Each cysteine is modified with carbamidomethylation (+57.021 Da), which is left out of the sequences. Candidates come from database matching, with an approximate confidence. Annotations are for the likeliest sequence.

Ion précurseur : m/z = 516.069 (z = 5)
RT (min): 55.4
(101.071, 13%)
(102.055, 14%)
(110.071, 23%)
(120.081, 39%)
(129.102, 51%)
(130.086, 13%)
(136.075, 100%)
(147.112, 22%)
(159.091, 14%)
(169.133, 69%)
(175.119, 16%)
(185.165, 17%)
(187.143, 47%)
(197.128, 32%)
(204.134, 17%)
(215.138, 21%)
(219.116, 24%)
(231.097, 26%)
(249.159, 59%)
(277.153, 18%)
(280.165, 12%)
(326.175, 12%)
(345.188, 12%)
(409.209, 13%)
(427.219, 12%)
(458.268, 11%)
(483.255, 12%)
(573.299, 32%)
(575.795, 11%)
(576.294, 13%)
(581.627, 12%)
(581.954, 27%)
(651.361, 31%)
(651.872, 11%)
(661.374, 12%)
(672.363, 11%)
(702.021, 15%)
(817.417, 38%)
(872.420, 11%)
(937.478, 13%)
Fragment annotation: Q immonium = 101.071, E immonium = 102.055, H immonium = 110.071, y1-H2O = 129.102, y1-NH3 = 130.086, Y immonium = 136.075, y1 = 147.112, y2 = 204.134, a2 = 249.159, b2 = 277.153, internal PVTE = 427.219, y18+++ = 702.021, y15-NH3++ = 872.420, y16++ = 937.478
What it could be:
* IYPVTEIQEAHKYMEANKNIGK (60%)
* something unlisted (40%)
Precursor neutral mass: 2575.309 Da

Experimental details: Source organism: Homo sapiens. Recorded for this sample: material: ejaculated spermatozoa. The protease here was trypsin. Peptide fragmentation: HCD.